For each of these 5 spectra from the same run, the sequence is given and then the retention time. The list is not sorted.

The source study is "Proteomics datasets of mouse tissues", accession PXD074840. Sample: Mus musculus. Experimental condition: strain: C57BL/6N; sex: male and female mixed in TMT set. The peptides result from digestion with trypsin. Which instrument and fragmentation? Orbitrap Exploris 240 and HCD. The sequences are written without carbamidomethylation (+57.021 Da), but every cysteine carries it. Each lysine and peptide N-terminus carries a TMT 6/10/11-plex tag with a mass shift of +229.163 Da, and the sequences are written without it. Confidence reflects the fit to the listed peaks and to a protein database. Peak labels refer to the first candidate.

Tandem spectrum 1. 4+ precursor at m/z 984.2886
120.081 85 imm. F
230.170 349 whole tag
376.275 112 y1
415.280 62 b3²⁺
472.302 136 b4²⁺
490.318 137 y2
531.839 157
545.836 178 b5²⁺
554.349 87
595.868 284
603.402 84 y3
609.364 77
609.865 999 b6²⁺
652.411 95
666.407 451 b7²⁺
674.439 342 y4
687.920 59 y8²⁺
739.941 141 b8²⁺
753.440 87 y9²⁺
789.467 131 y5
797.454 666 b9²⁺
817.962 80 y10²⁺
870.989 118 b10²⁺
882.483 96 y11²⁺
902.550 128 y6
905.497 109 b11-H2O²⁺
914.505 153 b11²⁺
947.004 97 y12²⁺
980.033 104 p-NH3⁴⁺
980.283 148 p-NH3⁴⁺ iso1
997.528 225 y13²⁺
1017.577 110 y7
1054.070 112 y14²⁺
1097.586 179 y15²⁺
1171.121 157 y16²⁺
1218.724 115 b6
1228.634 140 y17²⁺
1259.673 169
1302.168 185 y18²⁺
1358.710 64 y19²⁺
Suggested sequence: IKENFQIFDFSLTEEEMKDIDALNK
Estimated confidence: 99%
Alternatives: none found
Recorded at 79.1 min

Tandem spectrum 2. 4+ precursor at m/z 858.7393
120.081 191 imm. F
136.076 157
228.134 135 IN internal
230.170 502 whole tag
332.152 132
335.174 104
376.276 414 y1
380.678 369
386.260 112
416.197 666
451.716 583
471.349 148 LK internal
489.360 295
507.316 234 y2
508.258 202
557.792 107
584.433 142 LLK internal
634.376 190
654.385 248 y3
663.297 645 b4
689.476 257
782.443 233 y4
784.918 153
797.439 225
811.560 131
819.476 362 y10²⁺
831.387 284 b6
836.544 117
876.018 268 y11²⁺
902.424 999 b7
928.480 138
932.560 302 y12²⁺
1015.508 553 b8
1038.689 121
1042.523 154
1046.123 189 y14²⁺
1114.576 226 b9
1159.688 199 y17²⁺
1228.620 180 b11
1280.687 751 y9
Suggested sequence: SGECPAALVGGINLLLKPNTSVQFMK
Estimated confidence: 99%
Alternatives: none found
Apparently also in the isolation window: AGIYYMNYDGFNTFSILK, charge 3, m/z 859.12; its peaks: 489.360 y2, 634.376 b4, 689.476 y4, 797.439 b5, 836.544 y5, 928.480 b6, 1042.523 b7
Recorded at 78.4 min

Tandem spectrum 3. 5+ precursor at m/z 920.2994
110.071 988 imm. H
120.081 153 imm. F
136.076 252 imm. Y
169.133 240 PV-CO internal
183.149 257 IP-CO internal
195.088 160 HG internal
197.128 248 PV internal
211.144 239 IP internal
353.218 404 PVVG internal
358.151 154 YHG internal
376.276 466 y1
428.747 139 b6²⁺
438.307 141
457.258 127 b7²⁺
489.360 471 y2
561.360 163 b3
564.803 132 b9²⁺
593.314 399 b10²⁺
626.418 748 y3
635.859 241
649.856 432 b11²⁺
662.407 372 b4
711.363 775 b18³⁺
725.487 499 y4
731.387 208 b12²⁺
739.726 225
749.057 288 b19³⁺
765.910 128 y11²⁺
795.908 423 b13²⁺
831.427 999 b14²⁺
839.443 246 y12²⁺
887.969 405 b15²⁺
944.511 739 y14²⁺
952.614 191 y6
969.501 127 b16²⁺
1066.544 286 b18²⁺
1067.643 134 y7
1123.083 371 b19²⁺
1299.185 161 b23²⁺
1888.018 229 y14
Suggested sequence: AFITHGGTNGIYEAIYHGIPVVGIPLFGDQYDNIVHLK
Estimated confidence: 99%
Alternatives: none found
Recorded at 83.6 min

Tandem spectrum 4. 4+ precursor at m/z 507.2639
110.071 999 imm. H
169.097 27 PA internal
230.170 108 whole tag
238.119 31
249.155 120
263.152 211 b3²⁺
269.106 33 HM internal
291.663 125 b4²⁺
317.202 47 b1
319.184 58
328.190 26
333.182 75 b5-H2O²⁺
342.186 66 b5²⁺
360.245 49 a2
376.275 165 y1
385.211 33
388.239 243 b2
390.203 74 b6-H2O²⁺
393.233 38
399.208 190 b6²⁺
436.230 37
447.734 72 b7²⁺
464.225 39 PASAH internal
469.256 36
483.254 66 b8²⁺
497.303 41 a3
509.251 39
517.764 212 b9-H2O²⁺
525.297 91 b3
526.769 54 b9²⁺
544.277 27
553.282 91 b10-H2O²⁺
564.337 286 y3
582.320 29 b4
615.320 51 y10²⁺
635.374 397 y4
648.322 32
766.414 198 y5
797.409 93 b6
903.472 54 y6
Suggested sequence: SAHGTNPASAHMAGMK
Estimated confidence: 99%
Alternatives: none found
Recorded at 25.7 min

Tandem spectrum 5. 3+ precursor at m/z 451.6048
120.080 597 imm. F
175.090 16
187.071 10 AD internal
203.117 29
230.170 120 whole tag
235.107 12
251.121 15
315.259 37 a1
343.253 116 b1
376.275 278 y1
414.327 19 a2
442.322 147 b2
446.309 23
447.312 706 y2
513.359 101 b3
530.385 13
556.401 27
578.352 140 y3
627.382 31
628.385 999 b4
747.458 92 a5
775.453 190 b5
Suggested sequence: LVADFMAK
Estimated confidence: 99%
Alternatives: none found
Recorded at 62.0 min